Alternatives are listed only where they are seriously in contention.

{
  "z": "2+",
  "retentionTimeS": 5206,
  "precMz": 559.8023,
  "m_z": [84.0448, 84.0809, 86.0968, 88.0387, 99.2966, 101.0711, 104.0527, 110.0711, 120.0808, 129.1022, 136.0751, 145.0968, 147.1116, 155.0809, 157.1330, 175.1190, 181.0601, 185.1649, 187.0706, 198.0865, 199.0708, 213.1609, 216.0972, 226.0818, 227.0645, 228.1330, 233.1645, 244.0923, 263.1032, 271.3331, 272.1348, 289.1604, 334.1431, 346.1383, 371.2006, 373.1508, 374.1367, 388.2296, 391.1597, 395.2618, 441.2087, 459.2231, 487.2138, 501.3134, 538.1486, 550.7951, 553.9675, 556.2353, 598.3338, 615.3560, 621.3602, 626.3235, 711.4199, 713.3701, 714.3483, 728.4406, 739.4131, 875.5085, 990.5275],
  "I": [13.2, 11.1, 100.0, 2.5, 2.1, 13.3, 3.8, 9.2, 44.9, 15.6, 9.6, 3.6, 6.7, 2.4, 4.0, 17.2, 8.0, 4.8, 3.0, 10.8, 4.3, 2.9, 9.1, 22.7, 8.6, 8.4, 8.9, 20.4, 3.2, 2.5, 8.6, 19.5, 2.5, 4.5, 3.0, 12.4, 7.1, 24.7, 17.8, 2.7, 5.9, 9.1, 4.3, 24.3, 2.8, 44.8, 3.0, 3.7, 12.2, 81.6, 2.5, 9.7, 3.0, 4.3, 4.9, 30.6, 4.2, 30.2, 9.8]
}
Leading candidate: QDFINLVNR (0.99)
Monoisotopic mass: 1117.5880 Da | Intensity explained: 79% | Protein: Pyrimidine-nucleoside phosphorylase (BATR1942_17740, A0ABM5M2R0) | Protein's organism: Bacillus atrophaeus
Peaks accounted for:
86.0968: immonium L/I
615.3560: y5
120.0808: immonium F
550.7951: precursor-H2O^2
728.4406: y6
875.5085: y7
388.2296: y3
501.3134: y4
226.0818: b2-H2O
244.0923: b2
289.1604: y2
391.1597: b3
175.1190: y1
101.0711: a1
84.0448: immonium Q-NH3
373.1508: b3-H2O
598.3338: y5-NH3
990.5275: y8
216.0972: a2
272.1348: y2-NH3
227.0645: b2-NH3
228.1330: internal IN
374.1367: b3-NH3
714.3483: b6-NH3
185.1649: internal LV-CO
487.2138: b4-NH3
263.1032: internal DF
711.4199: y6-NH3
371.2006: y3-NH3
213.1609: internal LV
88.0387: immonium D

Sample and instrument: The sample material stems from Bacillus atrophaeus ATCC 9372. Proteolytic enzyme: trypsin. Instrument used: Q Exactive HF.